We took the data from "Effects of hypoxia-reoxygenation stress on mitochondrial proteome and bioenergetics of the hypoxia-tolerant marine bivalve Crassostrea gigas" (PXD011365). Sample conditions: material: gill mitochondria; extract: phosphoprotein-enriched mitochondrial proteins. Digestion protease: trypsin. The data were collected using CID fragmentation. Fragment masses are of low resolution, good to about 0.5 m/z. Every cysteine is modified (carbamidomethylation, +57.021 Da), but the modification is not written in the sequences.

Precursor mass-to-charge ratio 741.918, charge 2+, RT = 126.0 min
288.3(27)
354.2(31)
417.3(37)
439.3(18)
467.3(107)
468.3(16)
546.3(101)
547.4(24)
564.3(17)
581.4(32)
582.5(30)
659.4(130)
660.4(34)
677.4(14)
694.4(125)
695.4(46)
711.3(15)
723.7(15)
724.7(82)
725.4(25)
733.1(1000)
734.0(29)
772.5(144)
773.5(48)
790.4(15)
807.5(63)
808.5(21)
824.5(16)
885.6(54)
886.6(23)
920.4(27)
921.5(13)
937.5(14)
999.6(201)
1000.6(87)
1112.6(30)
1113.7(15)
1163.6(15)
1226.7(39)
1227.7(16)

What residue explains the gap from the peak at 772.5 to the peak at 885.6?
The observed gap, 113.1, agrees with the residue mass of leucine or isoleucine (L/I), 113.1.

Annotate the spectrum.
288.3 → y2
354.2 → b4-NH3
417.3 → y3
467.3 → b5-NH3
468.3 → b5-NH3+i
546.3 → y4
547.4 → y4+i
581.4 → b6-NH3
659.4 → y5
660.4 → y5+i
694.4 → b7-NH3
695.4 → b7-NH3+i
733.1 → precursor-H2O²⁺
772.5 → y6
773.5 → y6+i
807.5 → b8-NH3
808.5 → b8-NH3+i
824.5 → b8
885.6 → y7
886.6 → y7+i
920.4 → b9-NH3
921.5 → b9-NH3+i
937.5 → b9
999.6 → y8
1000.6 → y8+i
1112.6 → y9
1113.7 → y9+i
1226.7 → y10
1227.7 → y10+i

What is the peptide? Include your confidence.
QGANINLLLEELR
Est. probability: 0.99

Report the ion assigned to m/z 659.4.
m/z 659.4 is y5: the last 5 residues (LEELR), charge 1+.

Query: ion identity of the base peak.
Ion precursor-H2O²⁺ is the peak at m/z 733.1: the whole peptide after loss of water.

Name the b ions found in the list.
b8 and b9.

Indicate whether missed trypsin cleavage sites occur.
Zero.